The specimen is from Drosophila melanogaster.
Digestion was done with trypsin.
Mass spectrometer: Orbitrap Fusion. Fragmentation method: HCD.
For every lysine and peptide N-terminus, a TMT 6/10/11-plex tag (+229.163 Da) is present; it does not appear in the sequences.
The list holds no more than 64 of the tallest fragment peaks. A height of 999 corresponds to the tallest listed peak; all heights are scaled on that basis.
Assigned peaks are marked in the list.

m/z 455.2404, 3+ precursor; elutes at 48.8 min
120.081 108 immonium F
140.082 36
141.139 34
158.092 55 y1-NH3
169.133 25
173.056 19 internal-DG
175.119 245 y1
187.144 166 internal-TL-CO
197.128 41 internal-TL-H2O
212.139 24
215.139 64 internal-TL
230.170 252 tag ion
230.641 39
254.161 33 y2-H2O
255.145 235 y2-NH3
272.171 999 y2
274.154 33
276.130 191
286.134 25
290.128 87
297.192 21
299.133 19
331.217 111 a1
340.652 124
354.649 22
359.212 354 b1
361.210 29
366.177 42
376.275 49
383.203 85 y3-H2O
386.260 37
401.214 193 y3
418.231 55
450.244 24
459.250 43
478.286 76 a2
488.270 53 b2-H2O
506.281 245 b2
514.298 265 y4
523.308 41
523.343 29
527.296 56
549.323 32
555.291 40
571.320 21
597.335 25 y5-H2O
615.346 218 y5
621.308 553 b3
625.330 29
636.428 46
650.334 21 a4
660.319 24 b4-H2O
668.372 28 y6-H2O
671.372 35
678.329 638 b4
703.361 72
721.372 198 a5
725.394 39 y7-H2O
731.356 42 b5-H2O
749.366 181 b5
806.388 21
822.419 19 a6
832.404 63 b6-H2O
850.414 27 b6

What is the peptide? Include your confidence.
EFDGATLEPR (99%)

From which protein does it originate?
Delta-1-pyrroline-5-carboxylate synthase (P5CS, Q9VNW6), residues 134 to 143.